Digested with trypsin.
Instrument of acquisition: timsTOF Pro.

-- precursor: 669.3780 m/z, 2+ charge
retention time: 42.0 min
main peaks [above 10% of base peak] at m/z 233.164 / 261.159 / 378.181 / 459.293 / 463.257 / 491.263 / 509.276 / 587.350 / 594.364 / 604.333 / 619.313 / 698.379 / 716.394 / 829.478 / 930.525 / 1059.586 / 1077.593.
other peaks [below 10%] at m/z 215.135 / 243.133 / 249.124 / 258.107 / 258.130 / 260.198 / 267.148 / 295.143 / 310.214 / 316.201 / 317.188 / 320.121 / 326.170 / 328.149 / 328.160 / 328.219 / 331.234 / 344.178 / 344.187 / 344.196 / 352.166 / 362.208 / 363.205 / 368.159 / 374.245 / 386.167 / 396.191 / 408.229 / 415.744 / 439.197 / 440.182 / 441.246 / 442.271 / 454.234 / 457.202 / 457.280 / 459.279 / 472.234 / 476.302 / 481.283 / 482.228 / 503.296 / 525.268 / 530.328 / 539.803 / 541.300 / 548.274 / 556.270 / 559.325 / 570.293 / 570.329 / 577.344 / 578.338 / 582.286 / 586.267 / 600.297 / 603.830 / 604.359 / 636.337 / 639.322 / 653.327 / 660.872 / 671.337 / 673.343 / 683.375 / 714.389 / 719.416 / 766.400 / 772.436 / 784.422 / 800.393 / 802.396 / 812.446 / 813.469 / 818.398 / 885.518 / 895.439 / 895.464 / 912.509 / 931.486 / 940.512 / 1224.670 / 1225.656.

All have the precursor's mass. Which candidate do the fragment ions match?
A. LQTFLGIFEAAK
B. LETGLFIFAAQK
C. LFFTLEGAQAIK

LFFTLEGAQAIK, listed as C.

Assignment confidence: very strong
Explained peaks:
233.164: a2
243.133: int LE
249.124: int FT
258.107: int EGA
260.198: y2
261.159: b2
267.148: int FF-CO
295.143: int FF
328.160: int GAQA
331.234: y3
344.196: int FTL-H2O
362.208: int FTL
378.181: int FFT-H2O
386.167: int EGAQ
396.191: int FFT
408.229: b3
459.293: y4
481.283: a4
491.263: b4-H2O
509.276: b4
530.328: y5
570.329: y6-NH3
587.350: y6
603.830: y11-H2O^2
698.379: y7-H2O
716.394: y7
812.446: y8-NH3
829.478: y8
912.509: y9-H2O
930.525: y9
1059.586: y10-H2O
1077.593: y10
1224.670: y11